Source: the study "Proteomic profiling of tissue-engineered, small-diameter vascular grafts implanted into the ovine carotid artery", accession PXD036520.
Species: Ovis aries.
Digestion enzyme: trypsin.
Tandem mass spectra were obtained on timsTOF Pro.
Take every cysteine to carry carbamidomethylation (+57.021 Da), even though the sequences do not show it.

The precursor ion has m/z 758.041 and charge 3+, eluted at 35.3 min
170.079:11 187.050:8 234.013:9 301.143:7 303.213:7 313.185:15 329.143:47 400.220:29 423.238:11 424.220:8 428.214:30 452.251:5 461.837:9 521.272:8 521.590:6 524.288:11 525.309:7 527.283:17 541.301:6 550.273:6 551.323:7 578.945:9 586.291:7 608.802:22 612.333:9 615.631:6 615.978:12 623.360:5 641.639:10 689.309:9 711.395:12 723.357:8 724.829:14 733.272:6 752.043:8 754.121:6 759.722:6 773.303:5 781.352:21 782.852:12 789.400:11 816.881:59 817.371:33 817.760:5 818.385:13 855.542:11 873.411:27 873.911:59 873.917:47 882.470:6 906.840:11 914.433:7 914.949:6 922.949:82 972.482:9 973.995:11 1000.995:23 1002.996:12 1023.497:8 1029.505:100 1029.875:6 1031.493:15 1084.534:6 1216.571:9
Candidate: DVGGVVLANACGPCIGQWDRK (confidence 99%)
Chemical formula: C96H154N30O30S2
Matched intensity: 55%
Cleavages seen: 10 of 20
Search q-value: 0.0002
Observed mass: 2271.101 Da
Order not fixed by the main ion series: D1-V2, N9-C11, G12-I15, G16-D19, R20-K21
Ions assigned:
m/z 303.213: y2
m/z 313.185: int(VGGV)
m/z 329.143: b4
m/z 400.220: a5
m/z 428.214: b5
m/z 527.283: b6
m/z 608.802: y10^2
m/z 711.395: b8
m/z 781.352: y13^2
m/z 789.400: y6
m/z 816.881: y14^2
m/z 873.411: y15^2
m/z 873.917: y15^2+i
m/z 914.433: y16-NH3^2
m/z 922.949: y16^2
m/z 972.482: y17^2
m/z 1000.995: y18^2
m/z 1029.505: y19^2